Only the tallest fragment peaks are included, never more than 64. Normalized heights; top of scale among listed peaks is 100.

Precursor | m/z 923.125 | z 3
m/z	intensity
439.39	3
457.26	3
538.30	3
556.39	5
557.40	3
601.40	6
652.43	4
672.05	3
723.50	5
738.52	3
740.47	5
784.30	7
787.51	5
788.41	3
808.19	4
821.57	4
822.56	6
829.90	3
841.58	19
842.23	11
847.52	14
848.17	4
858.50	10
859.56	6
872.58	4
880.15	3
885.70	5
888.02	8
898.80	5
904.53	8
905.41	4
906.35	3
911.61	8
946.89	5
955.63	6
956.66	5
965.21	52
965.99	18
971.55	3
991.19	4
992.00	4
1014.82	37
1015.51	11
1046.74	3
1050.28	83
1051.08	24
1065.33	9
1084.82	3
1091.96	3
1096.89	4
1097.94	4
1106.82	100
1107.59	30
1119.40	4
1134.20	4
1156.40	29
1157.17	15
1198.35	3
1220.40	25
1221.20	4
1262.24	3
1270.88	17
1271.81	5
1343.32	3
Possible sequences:
#1 LNTQVIAVSC[+57.0215]DSHFSHLAWVETPR - near certain
Modifications: carbamidomethylation on C10
Molecular formula: C122H187N35O37S
Theoretical neutral mass: 2766.3548 Da
Share of listed intensity explained: 61%
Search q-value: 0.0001
Organism: Trypanosoma brucei
Measured neutral mass: 2766.353 Da
Peak labels: y19++ 1106.82, y18++ 1050.28, y16++ 965.21, y17++ 1014.82, y20++ 1156.40, y21++ 1220.40, y14++ 841.58, y22++ 1270.88, y22+++ 847.52, y7 858.50, b17++ 955.63, y7 M+1 859.56, y5 601.40, b5 556.39, y6 787.51, b18++ 991.19, b6-NH3 652.43, y6 M+1 788.41, b5-H2O 538.30, y8 971.55, b4 457.26

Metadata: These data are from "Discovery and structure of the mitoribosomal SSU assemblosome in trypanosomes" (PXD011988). The sample comes from Trypanosoma brucei brucei TREU927. Sample details: strain: TREU927; material: affinity-purified mitoribosomal small subunit assembly intermediate. Digested with trypsin. The experiment used LTQ Orbitrap Elite as its mass spectrometer. MS2 resolution: low (0.5 m/z tolerance).